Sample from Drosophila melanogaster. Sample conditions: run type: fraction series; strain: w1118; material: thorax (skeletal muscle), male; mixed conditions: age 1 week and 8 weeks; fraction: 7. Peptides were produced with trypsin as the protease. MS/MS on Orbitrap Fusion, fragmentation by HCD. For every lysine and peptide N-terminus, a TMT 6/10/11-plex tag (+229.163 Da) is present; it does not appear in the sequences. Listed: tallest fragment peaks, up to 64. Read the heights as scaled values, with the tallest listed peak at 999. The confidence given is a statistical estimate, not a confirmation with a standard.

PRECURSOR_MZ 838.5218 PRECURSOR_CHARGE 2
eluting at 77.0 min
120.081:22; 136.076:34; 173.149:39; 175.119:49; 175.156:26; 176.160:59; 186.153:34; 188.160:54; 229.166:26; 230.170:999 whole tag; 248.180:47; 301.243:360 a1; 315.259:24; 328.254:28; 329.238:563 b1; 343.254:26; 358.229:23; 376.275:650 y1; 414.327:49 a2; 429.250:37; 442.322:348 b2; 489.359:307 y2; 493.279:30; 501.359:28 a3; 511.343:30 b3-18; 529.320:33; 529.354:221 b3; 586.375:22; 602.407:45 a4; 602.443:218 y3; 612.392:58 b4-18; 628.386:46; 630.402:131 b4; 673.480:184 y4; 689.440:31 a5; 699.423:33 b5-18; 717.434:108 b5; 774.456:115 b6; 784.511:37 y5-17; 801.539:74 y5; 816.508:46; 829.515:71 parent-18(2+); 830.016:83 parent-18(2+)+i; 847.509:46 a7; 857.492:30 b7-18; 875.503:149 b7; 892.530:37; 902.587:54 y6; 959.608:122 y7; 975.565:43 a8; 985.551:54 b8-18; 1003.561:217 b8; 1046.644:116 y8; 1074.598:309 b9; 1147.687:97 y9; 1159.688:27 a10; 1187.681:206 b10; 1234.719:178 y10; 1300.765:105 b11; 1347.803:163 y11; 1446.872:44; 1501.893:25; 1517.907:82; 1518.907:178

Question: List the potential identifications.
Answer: VLSTSGTQALIK
Confidence: firm